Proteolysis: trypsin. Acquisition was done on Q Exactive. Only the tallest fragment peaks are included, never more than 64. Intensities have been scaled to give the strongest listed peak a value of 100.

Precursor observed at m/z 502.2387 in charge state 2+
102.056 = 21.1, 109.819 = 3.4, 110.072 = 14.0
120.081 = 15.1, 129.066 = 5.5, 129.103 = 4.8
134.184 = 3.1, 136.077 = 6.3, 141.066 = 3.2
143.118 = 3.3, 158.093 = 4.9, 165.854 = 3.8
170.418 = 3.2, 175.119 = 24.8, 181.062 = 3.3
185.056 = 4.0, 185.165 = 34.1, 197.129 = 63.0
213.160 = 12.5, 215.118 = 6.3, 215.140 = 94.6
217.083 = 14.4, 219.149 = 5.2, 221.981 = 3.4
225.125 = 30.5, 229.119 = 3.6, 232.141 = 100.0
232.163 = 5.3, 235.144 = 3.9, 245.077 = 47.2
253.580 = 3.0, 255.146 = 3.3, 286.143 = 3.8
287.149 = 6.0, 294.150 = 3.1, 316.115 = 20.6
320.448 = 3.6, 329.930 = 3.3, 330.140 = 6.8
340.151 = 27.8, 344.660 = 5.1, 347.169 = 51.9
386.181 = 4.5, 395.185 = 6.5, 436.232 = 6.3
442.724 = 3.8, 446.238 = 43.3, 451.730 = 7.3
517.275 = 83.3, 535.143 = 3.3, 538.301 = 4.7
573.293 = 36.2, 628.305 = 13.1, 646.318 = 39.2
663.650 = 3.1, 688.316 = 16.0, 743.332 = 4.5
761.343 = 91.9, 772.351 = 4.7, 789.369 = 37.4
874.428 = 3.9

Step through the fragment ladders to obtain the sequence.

Given a precursor m/z of 502.2387 and a charge of 2+, the neutral mass equals 1002.463 Da.

y ladder as read from the C-terminus, with water plus a proton (19.018) as the base:
y1 175.119: +156.101 = R
y2 232.141: +57.022 = G
y3 347.169: +115.028 = D
y4 446.238: +99.069 = V
y5 517.275: +71.037 = A
y6 646.318: +129.043 = E
y7 761.343: +115.025 = D
y8 874.428: +113.085 = L/I
End of the y ladder to MH+: 129.04 = E

Assigned peptide ELDEAVDGR, theoretical mass 1002.462 Da. The mass differences alone cannot distinguish L from I.

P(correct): 99%
Identified fragments: 175.119 y(1) +R, 232.141 y(2) +G, 347.169 y(3) +D, 446.238 y(4) +V, 517.275 y(5) +A, 646.318 y(6) +E, 761.343 y(7) +D, 874.428 y(8) +L, 158.093 y(1)-NH3, 330.140 y(3)-NH3, 628.305 y(6)-H2O, 743.332 y(7)-H2O, 225.125 b(2)-H2O, 340.151 b(3)-H2O, 102.056 a(1), 215.140 a(2), 217.083 int(DE-CO), 229.119 int(LD), 245.077 int(DE), 286.143 int(AVD), 316.115 int(DEA)